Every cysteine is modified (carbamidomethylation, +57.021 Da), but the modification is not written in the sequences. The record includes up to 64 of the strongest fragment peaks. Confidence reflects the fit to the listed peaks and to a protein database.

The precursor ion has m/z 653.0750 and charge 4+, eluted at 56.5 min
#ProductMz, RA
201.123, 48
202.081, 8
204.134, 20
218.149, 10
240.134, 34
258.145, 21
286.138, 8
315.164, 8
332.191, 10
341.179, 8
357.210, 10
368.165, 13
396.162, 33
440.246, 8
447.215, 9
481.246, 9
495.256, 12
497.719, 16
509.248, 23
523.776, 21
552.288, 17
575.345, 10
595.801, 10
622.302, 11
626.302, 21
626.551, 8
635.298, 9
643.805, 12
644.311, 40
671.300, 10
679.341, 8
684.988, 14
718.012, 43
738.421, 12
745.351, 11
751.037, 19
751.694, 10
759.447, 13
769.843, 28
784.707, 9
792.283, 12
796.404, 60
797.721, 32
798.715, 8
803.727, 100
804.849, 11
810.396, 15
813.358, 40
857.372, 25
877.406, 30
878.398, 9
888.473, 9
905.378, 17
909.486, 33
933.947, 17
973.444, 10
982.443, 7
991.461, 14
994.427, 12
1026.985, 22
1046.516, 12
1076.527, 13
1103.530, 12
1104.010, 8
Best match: SLGTVVADLKSPTSTSAHGESHGAN[+0.9840]GK
ID confidence: 95%
Mods: deamidation on N25; Calculated mass: 2608.2729 Da; Precursor error: -0.8 ppm
Peak assignments:
- b2, 201.123
- y2, 204.134
- b3-H2O, 240.134
- b3, 258.145
- int(VAD), 286.138
- b4-H2O, 341.179
- int(DLK), 357.210
- b5-H2O, 440.246
- y5, 447.215
- y10^2+, 497.719
- y7, 671.300
- y21^3+, 684.988
- y22^3+, 718.012
- y23^3+, 751.037
- y16^2+, 769.843
- y24^3+, 784.707
- y25^3+, 803.727
- y17-NH3^2+, 804.849
- y17^2+, 813.358
- y9, 857.372
- y18^2+, 877.406
- y19^2+, 933.947
- y20-H2O^2+, 982.443
- y20^2+, 991.461
- y10, 994.427
- y21^2+, 1026.985
- y22^2+, 1076.527

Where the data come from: Sample origin: Nematostella vectensis. Protein digestion was performed with trypsin. MS/MS on Q Exactive, fragmentation by HCD.